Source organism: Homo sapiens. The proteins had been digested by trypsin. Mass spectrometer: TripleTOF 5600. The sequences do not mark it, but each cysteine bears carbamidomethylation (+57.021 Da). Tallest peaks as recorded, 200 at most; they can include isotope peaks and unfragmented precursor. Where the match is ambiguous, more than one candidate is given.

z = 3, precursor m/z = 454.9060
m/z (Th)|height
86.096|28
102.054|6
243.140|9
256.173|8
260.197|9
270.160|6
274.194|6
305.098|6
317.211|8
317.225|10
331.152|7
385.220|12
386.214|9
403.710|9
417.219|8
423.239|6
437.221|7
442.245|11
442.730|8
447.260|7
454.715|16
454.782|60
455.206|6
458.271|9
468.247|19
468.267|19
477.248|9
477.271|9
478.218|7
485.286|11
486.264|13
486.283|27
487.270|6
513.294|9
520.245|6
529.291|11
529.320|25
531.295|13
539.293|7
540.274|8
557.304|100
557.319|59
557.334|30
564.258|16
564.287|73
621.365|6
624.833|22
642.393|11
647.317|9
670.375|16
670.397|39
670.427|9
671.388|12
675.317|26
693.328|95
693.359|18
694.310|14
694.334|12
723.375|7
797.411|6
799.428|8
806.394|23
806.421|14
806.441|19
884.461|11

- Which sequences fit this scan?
  - RVETALESCGLK | secure

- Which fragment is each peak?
  imm(L/I) (86.096), imm(E) (102.054), b2+ (256.173), y2+ (260.197), y3+ (317.225), b3+ (385.220), y7++ (403.710), a4+ (458.271), b4-H2O+ (468.247), y4+ (477.248), b4+ (486.264), b4+ iso1 (487.270), b5-H2O+ (539.293), b5-NH3+ (540.274), b5+ (557.304), y5+ (564.287), a6+ (642.393), b6+ (670.397), y6-H2O+ (675.317), y6+ (693.328), y6+ iso1 (694.334), b7+ (799.428), y7+ (806.421)

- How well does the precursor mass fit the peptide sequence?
  Using the theoretical m/z of 454.9064, one obtains an error of -0.8 ppm.

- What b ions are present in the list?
  b2, b3, b4, b5, b6 and b7.

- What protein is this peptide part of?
  1-phosphatidylinositol 4,5-bisphosphate phosphodiesterase beta-3 (PLCB3, Q01970), residues 185 to 196.

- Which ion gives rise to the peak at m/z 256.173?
  The identity of the m/z 256.173 peak is b2+: the first 2 residues (RV), charge 1+.